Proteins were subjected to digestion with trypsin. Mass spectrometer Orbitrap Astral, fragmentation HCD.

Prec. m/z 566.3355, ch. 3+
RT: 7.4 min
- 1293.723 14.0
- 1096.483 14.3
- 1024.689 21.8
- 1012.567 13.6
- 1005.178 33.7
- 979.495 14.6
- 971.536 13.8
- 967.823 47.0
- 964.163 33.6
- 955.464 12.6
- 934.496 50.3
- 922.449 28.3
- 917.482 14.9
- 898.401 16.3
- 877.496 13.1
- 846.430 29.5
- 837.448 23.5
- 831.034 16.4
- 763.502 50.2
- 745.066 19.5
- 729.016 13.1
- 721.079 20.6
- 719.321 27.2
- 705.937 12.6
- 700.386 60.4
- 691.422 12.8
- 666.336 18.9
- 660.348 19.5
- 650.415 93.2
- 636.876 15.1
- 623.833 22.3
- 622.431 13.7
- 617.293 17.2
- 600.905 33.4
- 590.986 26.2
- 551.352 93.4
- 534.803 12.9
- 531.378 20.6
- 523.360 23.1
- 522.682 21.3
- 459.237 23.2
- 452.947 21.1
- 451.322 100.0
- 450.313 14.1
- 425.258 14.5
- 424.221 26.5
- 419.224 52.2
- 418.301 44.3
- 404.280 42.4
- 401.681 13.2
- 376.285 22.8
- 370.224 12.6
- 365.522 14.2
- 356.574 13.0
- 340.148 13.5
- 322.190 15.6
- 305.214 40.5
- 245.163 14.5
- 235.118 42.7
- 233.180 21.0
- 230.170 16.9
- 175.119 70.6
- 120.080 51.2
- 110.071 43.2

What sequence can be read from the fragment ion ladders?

For the precursor at m/z 566.3355 in charge state 3+, the neutral mass is 1695.985 Da.

Series: y; read from: C-terminus; start: water plus a proton (19.018):
y1 175.119: +156.101 = R
y3 425.258: +250.139 = a gap consistent with H + L/I
y5 700.386: +275.128 = a gap consistent with F + Q
y6 837.448: +137.062 = H
y7 934.496: +97.048 = P
y(n) 1293.723: +359.227 = unidentified residues
Spacing between the final y ion and MH+: 403.27 = V with the terminal +304.21

For the b series, read from the N-terminus and start from a proton (1.007):
b1 404.280: +403.273 = V with the terminal +304.21
b2 551.352: +147.072 = F
b3 650.415: +99.063 = V
b4 763.502: +113.087 = L/I

These steps get as far as [TMTpro]-VFVLPH(275.128 Da)(250.139 Da)R, leaving the gaps open. Read L as L or I.

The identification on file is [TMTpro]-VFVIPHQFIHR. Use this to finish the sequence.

- QF: calculated 275.127, observed 275.128
- IH: calculated 250.143, observed 250.139
The peptide's calculated mass is 1695.990 Da.

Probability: 99%
Assignments:
175.119,y1
425.258,y3
700.386,y5
837.448,y6
419.224,y6^2+
934.496,y7
1293.723,y10
404.280,b1
551.352,b2
650.415,b3
763.502,b4
636.876,b8^2+
917.482,y7-NH3
459.237,y7-NH3^2+
376.285,a1
523.360,a2
622.431,a3
235.118,int PH
110.071,H immonium
120.080,F immonium
305.214,tag ion